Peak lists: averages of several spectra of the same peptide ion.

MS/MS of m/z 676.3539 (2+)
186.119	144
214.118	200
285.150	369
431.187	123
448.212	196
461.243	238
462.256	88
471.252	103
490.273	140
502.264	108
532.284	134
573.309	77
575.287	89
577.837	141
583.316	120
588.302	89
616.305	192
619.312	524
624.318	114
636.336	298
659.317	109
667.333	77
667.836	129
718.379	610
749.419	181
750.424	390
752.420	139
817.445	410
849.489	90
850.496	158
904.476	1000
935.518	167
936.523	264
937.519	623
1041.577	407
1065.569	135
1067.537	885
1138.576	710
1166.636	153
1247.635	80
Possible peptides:
* NVAYSVVSAGWAK	very high
Calculated monoisotopic mass: 1350.6932 Da
Share of listed intensity explained: 58%
Cleavages seen: 8 of 12
Residues whose order the peaks leave open: N1-V2, G10-K13
Ions assigned:
186.119	144 "a2"
214.118	200 "b2"
285.150	369 "b3"
431.187	123 "b4-NH3"
448.212	196 "b4"
461.243	238 "y4"
462.256	88 "unassigned"
471.252	103 "unassigned"
490.273	140 "unassigned"
502.264	108 "unassigned"
532.284	134 "y5"
573.309	77 "unassigned"
575.287	89 "unassigned"
577.837	141 "unassigned"
583.316	120 "unassigned"
588.302	89 "unassigned"
616.305	192 "b6-H2O"
619.312	524 "y6"
624.318	114 "unassigned"
636.336	298 "unassigned"
659.317	109 "unassigned"
667.333	77 "precursor-H2O++"
667.836	129 "precursor-NH3++"
718.379	610 "y7"
749.419	181 "unassigned"
750.424	390 "unassigned"
752.420	139 "unassigned"
817.445	410 "y8"
849.489	90 "unassigned"
850.496	158 "unassigned"
904.476	1000 "y9"
935.518	167 "unassigned"
936.523	264 "unassigned"
937.519	623 "unassigned"
1041.577	407 "unassigned"
1065.569	135 "unassigned"
1067.537	885 "y10"
1138.576	710 "y11"
1166.636	153 "unassigned"
1247.635	80 "unassigned"

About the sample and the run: The sample was sourced from Zea mays. Dissociation method: CID.